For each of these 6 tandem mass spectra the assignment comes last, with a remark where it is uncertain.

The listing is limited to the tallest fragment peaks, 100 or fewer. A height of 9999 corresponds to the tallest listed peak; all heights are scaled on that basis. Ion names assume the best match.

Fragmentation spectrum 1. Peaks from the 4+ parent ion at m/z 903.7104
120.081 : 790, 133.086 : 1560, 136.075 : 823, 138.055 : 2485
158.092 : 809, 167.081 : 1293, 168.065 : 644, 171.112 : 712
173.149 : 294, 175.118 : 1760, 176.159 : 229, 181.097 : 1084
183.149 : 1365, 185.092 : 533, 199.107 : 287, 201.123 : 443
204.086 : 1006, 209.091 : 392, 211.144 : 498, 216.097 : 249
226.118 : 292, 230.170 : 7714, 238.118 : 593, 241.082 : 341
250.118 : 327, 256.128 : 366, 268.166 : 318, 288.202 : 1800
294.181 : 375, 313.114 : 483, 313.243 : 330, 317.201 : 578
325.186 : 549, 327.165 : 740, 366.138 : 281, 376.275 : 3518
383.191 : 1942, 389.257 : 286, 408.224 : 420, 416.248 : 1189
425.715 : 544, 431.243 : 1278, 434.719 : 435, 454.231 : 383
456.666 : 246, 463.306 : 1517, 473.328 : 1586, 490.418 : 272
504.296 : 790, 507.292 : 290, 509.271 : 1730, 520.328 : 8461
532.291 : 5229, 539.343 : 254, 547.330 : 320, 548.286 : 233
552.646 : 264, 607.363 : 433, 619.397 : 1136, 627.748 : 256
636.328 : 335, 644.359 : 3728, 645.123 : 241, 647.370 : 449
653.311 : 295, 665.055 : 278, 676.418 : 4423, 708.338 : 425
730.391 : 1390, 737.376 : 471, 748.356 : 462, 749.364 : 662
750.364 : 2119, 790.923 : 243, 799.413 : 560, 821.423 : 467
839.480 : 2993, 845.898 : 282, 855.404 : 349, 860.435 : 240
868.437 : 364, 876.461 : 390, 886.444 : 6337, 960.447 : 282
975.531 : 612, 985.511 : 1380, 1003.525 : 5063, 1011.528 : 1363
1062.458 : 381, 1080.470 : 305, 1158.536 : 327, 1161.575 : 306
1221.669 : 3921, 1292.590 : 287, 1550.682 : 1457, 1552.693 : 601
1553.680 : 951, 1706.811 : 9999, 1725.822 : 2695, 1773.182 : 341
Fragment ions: 1706.811 = b15, 520.328 = y3, 230.170 = intact tag, 886.444 = b7-H2O, 532.291 = b3, 1003.525 = b8, 676.418 = y5, 1221.669 = y10, 376.275 = y1, 839.480 = y6, 383.191 = int. PLGD, 463.306 = y2, 730.391 = b5, 985.511 = b8-H2O, 183.149 = int. PL-CO, 1011.528 = y8, 167.081 = int. PS-H2O, 431.243 = b2, 619.397 = y4, 181.097 = int. TP-H2O, 136.075 = imm(Y), 504.296 = a3, 327.165 = int. PSAA, 171.112 = int. AV, 975.531 = a8, 238.118 = int. PSA-H2O, 317.201 = b1, 799.413 = b6-H2O, 325.186 = int. PLN, 185.092 = int. PS, 211.144 = int. PL, 201.123 = int. SL, 454.231 = int. PLNE, 256.128 = int. PSA, 268.166 = int. PLG, 226.118 = int. QP, 199.107 = int. TP, 216.097 = int. NT
Hits:
1. [+229.1629]-SNTPTSSVPSAAVT[+79.9663]PLNESLQPLGDYGVGSK[+229.1629] 40%
2. [+229.1629]-SNTPTSSVPS[+79.9663]AAVTPLNESLQPLGDYGVGSK[+229.1629] 35%
3. [+229.1629]-SNTPTSSVPSAAVTPLNES[+79.9663]LQPLGDYGVGSK[+229.1629] 10%
These differ only in where the modification sits.

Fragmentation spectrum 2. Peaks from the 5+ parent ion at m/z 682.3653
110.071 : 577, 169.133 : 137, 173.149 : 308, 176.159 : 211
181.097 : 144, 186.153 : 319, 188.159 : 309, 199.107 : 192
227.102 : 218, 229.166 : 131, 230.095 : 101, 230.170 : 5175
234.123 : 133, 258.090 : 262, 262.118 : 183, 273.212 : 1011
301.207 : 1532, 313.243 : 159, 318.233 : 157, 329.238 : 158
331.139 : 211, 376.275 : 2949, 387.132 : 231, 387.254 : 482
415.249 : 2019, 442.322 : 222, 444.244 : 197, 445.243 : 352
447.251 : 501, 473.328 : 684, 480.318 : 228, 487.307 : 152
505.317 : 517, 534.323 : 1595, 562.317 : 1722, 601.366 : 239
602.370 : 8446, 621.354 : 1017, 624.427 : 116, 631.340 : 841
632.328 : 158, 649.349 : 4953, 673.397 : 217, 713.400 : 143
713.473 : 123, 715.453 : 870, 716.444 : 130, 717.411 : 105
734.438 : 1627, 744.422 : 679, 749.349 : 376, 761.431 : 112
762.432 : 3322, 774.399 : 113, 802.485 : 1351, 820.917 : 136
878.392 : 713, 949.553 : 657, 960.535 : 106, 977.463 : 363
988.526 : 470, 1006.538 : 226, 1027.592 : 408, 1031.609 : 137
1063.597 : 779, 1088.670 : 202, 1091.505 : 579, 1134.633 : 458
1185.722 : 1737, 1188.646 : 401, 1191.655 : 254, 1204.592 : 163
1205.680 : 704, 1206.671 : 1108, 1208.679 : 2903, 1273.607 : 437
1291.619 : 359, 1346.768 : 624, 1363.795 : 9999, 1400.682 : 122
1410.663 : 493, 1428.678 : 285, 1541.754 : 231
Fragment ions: 230.170 = intact tag, 376.275 = y1, 1185.722 = y6, 878.392 = b6, 473.328 = y2, 1091.505 = b8, 110.071 = imm(H), 1410.663 = b11-H2O, 1273.607 = b10-H2O, 749.349 = b5, 977.463 = b7, 1291.619 = b10, 1428.678 = b11, 1541.754 = b12, 480.318 = y4^2+, 1088.670 = y5, 1204.592 = b9, 820.917 = b13^2+, 1400.682 = a11
Hits:
1. [+229.1629]-DTSSEEVNLSHIVPC[+57.0215]EPVPEEK[+229.1629]PK[+229.1629] 90%
Formula: C140[13C]12H246N33[15N]3O49S; Precursor error: +0.1 ppm; Intensity explained: 22%; Cleavages seen: 14 of 23

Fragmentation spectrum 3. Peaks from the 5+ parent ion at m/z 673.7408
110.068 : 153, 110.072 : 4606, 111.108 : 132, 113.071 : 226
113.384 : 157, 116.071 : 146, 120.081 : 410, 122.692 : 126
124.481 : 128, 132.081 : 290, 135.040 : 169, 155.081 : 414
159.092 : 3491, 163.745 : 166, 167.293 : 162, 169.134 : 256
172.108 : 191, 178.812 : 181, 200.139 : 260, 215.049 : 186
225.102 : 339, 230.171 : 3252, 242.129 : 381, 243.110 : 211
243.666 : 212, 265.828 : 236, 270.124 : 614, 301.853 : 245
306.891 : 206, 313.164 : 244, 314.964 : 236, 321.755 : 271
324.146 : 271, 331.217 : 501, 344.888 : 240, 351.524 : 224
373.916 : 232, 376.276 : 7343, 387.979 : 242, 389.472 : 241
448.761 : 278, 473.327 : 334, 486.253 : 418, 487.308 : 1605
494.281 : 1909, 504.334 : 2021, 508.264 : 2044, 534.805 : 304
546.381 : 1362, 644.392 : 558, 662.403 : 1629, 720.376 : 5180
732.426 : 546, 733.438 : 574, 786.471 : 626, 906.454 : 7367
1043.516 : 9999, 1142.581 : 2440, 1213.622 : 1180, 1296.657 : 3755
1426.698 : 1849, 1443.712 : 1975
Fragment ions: 1043.516 = b6, 906.454 = b5, 376.276 = y1, 720.376 = b4, 110.072 = imm(H), 1296.657 = b9-H2O, 159.092 = imm(W), 230.171 = intact tag, 1142.581 = b7, 504.334 = y2, 1443.712 = b10, 494.281 = b2, 662.403 = y4, 487.308 = y2-NH3, 1213.622 = b8, 786.471 = y6-H2O, 733.438 = y5, 644.392 = y4-H2O, 331.217 = b1, 324.146 = int. WH, 243.110 = int. QN
Hits:
1. [+229.1629]-TYPEWHVATEPVAT[+79.9663]WQNIQAAGTQK[+229.1629] 95%
Formula: C144[13C]8H229N36[15N]2O46P; Precursor error: -0.6 ppm; Intensity explained: 80%; Cleavages seen: 12 of 24

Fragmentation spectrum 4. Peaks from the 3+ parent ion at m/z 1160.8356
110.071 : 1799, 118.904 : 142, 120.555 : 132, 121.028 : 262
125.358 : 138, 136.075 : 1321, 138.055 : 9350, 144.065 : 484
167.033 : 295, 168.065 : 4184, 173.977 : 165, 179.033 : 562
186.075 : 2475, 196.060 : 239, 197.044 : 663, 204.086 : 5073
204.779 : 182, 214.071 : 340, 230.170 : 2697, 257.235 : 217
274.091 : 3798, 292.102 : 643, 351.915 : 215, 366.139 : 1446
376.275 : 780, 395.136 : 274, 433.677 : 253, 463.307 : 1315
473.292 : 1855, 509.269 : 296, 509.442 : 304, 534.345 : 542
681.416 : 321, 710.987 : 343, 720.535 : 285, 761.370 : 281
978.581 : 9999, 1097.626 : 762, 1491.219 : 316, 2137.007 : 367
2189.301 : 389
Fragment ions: 978.581 = y7, 230.170 = intact tag, 473.292 = b3, 110.071 = imm(H), 136.075 = imm(Y), 463.307 = y2, 376.275 = y1, 1097.626 = y8-H2O, 534.345 = y3, 681.416 = y4
Hits:
1. [+229.1629]-SGVSS[+79.9663]DNEDDDDEEDGNYLHPSLFASK[+229.1629] 30%
2. [+229.1629]-SGVS[+79.9663]SDNEDDDDEEDGNYLHPSLFASK[+229.1629] 20%
3. [+229.1629]-SGVSSDNEDDDDEEDGNY[+79.9663]LHPSLFASK[+229.1629] 10%
These differ only in where the modification sits.

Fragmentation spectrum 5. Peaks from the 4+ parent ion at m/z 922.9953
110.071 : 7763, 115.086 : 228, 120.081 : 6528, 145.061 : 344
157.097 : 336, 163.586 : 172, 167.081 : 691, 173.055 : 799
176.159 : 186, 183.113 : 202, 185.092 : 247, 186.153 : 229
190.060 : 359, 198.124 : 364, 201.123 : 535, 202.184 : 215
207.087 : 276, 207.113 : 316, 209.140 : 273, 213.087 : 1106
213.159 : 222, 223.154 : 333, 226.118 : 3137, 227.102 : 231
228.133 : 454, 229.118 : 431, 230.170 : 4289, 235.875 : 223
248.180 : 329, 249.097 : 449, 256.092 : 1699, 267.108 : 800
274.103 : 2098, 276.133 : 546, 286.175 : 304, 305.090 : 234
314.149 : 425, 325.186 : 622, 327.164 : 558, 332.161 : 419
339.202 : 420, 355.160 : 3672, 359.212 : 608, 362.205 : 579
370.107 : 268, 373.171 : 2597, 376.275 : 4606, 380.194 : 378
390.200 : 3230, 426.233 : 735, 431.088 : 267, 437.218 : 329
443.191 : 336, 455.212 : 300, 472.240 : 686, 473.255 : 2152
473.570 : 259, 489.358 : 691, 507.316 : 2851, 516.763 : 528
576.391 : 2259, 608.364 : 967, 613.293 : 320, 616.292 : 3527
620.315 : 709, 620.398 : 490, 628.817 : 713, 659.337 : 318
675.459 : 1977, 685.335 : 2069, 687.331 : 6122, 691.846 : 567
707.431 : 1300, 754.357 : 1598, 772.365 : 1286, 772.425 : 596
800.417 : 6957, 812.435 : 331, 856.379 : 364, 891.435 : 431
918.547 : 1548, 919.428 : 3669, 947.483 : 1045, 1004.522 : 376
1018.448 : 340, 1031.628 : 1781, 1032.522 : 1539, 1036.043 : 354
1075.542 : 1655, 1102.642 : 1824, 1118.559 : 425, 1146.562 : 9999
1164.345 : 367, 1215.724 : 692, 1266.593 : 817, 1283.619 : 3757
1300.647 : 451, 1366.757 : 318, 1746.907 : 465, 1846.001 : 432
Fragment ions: 1146.562 = b8, 110.071 = imm(H), 120.081 = imm(F), 376.275 = y1, 230.170 = intact tag, 1283.619 = b9, 919.428 = b6, 507.316 = y7-H2O^2+, 576.391 = y3, 473.255 = b2, 685.335 = b4, 675.459 = y4, 1031.628 = y7, 754.357 = b5-H2O, 918.547 = y6, 1032.522 = b7, 772.365 = b5, 213.087 = int. PD, 1266.593 = b9-NH3, 267.108 = int. EH, 167.081 = int. SP-H2O, 489.358 = y2, 359.212 = b1, 691.846 = b10^2+, 201.123 = int. SL, 228.133 = int. LN, 249.097 = int. EH-H2O, 229.118 = int. DI, 891.435 = a6, 1118.559 = a8, 380.194 = int. IEH, 1004.522 = a7, 157.097 = int. SP-CO, 286.175 = int. ALT, 455.212 = int. PDIE, 185.092 = int. SP, 213.159 = int. VL, 183.113 = int. SL-H2O
Hits:
1. [+229.1629]-ENPDSFLNHVLALTAQSPDIEHLNEVSLK[+229.1629] 99%
Formula: C158[13C]8H264N40[15N]2O52; Precursor error: +0.2 ppm; Intensity explained: 54%; Cleavages seen: 15 of 28

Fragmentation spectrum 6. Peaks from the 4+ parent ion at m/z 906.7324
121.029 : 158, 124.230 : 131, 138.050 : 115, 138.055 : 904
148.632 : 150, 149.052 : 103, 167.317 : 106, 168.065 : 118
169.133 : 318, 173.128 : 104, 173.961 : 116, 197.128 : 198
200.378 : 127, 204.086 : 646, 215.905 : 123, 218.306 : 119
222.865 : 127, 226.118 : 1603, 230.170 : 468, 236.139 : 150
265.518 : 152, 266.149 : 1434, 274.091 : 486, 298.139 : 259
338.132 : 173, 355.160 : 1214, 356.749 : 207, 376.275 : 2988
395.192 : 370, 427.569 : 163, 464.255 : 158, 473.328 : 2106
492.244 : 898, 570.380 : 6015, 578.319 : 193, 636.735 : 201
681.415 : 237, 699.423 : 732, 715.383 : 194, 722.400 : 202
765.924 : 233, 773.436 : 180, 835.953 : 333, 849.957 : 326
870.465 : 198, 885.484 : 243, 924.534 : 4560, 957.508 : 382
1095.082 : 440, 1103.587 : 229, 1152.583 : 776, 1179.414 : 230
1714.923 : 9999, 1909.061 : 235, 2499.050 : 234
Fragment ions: 1714.923 = b11-H3PO4, 570.380 = y3, 924.534 = y6, 376.275 = y1, 473.328 = y2, 226.118 = int. PQ, 266.149 = int. PPA, 355.160 = int. PQE, 492.244 = int. PPPAE, 1152.583 = b16^2+, 699.423 = y4, 230.170 = intact tag, 957.508 = b6, 395.192 = int. PPAE, 169.133 = int. PV-CO, 298.139 = int. PAE, 681.415 = y4-H2O, 765.924 = b9^2+, 1103.587 = b16-H3PO4^2+, 197.128 = int. PV, 715.383 = b4
Hits:
1. [+229.1629]-NLEELEEK[+229.1629]STT[+79.9663]PPPAEPVSLPQEPPK[+229.1629] 60%
2. [+229.1629]-NLEELEEK[+229.1629]ST[+79.9663]TPPPAEPVSLPQEPPK[+229.1629] 25%
These differ only in where the modification sits.

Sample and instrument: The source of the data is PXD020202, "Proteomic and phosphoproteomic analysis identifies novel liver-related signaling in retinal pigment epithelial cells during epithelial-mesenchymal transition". Sample from Homo sapiens. enzyme=trypsin. Instrument = Q Exactive. Multiply charged fragments may be listed at their singly charged m/z, since the data were charge-deconvoluted.